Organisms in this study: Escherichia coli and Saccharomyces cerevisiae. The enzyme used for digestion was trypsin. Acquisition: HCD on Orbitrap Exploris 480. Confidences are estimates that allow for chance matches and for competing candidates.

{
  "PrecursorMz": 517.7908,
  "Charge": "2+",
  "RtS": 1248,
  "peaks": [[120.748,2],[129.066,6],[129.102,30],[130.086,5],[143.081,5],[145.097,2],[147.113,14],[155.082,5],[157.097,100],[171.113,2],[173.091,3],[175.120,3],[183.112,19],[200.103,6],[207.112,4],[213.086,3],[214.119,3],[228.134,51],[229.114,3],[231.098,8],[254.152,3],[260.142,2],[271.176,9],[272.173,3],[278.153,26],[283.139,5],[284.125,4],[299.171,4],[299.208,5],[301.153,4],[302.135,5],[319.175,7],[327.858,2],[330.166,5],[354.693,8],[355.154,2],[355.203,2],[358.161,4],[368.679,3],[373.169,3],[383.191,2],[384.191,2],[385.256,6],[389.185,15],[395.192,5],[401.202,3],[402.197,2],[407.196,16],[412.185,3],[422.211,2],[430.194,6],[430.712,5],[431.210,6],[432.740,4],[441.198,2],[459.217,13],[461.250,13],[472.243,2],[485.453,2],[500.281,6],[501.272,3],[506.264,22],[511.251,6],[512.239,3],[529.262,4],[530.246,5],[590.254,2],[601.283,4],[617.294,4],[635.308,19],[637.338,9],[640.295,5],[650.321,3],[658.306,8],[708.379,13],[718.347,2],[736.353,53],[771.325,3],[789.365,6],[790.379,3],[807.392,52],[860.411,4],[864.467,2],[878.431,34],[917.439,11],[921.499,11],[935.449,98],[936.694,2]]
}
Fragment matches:
- y1 +R, 175.120
- y2 +P, 272.173
- y3 +L, 385.256
- y4 +D, 500.281
- y5 +H, 637.338
- y5(2+), 319.175
- y6 +A, 708.379
- y6(2+), 354.693
- y8 +GV, 864.467
- y8(2+), 432.740
- y9 +G, 921.499
- y9(2+), 461.250
- b2 +IG, 171.113
- b3 +G, 228.134
- b7, 650.321
Sequences that fit:
* IGGVAHDLPR (99%)
Calculated mass: 1033.5669 Da
Precursor mass error: +0.2 ppm
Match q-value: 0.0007
Species: Escherichia coli
Measured neutral mass: 1033.567 Da
Looks chimeric with: VGAATEVEMK/2 at m/z 517.76, with y1 147.113, b2 157.097, y2 278.153, b4 299.171, y3 407.196, y4 506.264, b6 529.262, y5 635.308, y6 736.353, y7 807.392, y8 878.431, y9 935.449